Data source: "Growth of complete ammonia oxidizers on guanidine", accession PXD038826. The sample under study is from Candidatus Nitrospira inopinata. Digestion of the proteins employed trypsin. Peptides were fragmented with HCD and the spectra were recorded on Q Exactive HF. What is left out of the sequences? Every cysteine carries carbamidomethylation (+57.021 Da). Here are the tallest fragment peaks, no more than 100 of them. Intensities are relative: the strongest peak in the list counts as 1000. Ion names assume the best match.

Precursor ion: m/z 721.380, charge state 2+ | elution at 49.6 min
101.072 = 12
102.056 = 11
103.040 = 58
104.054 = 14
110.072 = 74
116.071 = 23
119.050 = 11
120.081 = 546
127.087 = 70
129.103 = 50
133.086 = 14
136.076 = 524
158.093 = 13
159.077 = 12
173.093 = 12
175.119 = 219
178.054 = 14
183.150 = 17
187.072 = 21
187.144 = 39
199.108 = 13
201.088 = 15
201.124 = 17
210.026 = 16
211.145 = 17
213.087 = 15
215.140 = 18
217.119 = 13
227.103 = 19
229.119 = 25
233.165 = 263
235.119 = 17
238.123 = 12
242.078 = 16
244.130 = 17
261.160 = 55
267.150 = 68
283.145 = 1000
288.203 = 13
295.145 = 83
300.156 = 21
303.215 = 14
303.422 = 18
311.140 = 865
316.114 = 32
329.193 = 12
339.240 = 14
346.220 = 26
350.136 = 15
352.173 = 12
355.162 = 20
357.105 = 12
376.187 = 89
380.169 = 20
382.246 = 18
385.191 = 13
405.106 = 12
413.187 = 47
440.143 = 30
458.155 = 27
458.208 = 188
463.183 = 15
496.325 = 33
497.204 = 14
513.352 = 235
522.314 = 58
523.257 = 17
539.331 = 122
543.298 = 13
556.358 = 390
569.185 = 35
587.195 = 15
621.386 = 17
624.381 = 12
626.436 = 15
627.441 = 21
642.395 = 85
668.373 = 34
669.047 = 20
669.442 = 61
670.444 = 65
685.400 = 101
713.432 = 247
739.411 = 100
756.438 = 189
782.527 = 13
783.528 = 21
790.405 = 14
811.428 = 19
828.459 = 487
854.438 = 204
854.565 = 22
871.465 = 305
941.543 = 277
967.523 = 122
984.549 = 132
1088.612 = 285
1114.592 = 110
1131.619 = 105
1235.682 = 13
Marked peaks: {"102.06": "imm E", "120.08": "imm F", "136.08": "imm Y", "158.09": "y1-NH3", "159.08": "int. DA-CO", "173.09": "int. AE-CO", "175.12": "y1", "183.15": "int. PI-CO", "187.07": "int. DA", "199.11": "int. EP-CO", "201.09": "int. AE", "201.12": "int. ID-CO", "211.15": "int. PI", "227.10": "int. EP", "229.12": "int. ID", "233.17": "int. FI-CO", "261.16": "int. FI", "267.15": "int. FF-CO", "283.15": "a2", "295.15": "int. FF", "300.16": "int. IDA", "311.14": "b2", "316.11": "int. DAE", "329.19": "y2-NH3", "346.22": "y2", "376.19": "int. FID", "382.25": "int. PIK(+43.01)", "458.21": "b3", "523.26": "int. FFID", "539.33": "y4-NH3", "556.36": "y4", "668.37": "y5-NH3", "685.40": "y5", "739.41": "y6-NH3", "756.44": "y6", "854.44": "y7-NH3", "871.47": "y7", "967.52": "y8-NH3", "984.55": "y8", "1114.59": "y9-NH3", "1131.62": "y9"}
Shortlist:
* YFFIDAEPIK(+43.01)R	90%
Matched intensity: 68%; Bonds covered: 8 of 10; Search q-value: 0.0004; From protein: Lipoprotein (NITINOP_2911, A0A0S4KZL2); Protein positions: 105-115; Organism: Candidatus Nitrospira; Measured neutral mass: 1440.745 Da; Stretches of unproven order: Y1-F2, P8-I9